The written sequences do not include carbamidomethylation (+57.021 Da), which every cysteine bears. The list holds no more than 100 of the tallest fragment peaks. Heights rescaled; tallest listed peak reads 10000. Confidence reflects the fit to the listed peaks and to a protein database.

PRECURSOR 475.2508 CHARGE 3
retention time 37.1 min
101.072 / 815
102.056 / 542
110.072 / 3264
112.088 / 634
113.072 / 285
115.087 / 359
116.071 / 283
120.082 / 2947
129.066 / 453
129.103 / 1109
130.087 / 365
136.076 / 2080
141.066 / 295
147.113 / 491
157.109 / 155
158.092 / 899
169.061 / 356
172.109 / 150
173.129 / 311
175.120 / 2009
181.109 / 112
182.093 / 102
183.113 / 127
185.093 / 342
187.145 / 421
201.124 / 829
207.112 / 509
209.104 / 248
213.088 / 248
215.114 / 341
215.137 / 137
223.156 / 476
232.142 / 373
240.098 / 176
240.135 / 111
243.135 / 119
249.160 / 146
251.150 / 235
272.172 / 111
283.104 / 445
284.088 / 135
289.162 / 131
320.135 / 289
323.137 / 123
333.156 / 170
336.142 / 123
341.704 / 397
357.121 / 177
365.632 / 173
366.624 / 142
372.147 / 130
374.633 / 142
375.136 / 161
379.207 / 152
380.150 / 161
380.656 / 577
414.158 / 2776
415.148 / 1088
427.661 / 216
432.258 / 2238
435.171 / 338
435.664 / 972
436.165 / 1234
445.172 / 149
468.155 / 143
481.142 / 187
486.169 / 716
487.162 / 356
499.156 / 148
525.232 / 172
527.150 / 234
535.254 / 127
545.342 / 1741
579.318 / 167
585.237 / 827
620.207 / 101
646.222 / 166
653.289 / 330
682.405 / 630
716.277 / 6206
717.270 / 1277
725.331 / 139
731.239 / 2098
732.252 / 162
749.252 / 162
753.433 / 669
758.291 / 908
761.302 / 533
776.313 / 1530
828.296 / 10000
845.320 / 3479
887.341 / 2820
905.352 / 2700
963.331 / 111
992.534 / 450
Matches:
1. QGDLEQAHISLGR, almost certain, 99%
PTMs: none
Calculated mass: 1422.7215 Da
Bonds covered: 6 of 12
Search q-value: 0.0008
Residues the ladder does not order: Q1-Q6, S10-L11
Peak assignments: 101.072 -> a1, 102.056 -> imm E, 110.072 -> imm H, 112.088 -> imm R-NH3, 157.109 -> y1-H2O, 158.092 -> a2, 169.061 -> b2-NH3, 175.120 -> y1, 215.114 -> y2-NH3, 232.142 -> y2, 283.104 -> b3-H2O, 284.088 -> b3-NH3, 341.704 -> y6++, 432.258 -> y4, 525.232 -> b5-H2O, 545.342 -> y5, 653.289 -> b6-H2O, 682.405 -> y6, 753.433 -> y7, 992.534 -> y9-H2O

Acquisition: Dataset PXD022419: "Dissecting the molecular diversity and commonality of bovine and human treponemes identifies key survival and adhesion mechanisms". Sample conditions: organism: Treponema sp. T19; material: cell pellet. Proteins were proteolysed with trypsin. The instrument was Q Exactive.